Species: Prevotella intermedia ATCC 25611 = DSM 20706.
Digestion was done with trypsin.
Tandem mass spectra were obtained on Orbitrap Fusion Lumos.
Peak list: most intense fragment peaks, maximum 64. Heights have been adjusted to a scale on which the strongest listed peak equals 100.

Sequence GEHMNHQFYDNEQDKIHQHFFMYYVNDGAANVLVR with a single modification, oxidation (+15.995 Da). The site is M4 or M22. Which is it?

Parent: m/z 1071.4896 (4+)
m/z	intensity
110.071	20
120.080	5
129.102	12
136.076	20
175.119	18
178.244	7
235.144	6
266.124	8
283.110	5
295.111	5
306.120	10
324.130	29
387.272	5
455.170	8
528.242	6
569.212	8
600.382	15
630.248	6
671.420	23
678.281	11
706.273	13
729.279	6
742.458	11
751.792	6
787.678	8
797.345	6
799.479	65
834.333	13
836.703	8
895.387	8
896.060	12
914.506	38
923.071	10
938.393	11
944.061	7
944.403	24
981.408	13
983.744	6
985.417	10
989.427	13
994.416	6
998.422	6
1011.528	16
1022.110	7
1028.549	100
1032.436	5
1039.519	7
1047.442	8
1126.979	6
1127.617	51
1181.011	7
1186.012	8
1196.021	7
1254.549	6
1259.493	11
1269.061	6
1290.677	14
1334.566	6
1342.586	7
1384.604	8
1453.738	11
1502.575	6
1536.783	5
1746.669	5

What is seen for b6 at 706.273, b7 at 834.333 and b8 at 981.408 fits M22 and does not fit M4. It is on M22, making the peptide GEHMNHQFYDNEQDKIHQHFFM(ox)YYVNDGAANVLVR.

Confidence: 99%
Labelled peaks: 1028.549 (y10), 799.479 (y8), 1127.617 (y11), 914.506 (y9), 324.130 (b3), 671.420 (y6), 136.076 (imm(Y)), 110.071 (imm(H)), 175.119 (y1), 1011.528 (y10-NH3), 600.382 (y5), 1290.677 (y12), 706.273 (b6), 834.333 (b7), 981.408 (b8), 1453.738 (y13), 742.458 (y7), 1259.493 (b10), 678.281 (a6), 985.417 (b16-NH3^2), 306.120 (b3-H2O), 455.170 (b4), 1186.012 (b19-H2O^2), 569.212 (b5), 266.124 (int HQ), 944.061 (b22^3), 998.422 (b23^3), 1502.575 (b12), 630.248 (b10^2), 751.792 (b12^2), 1536.783 (y14-CH4SO), 120.080 (imm(F)), 295.111 (int FM(ox)), 387.272 (y3)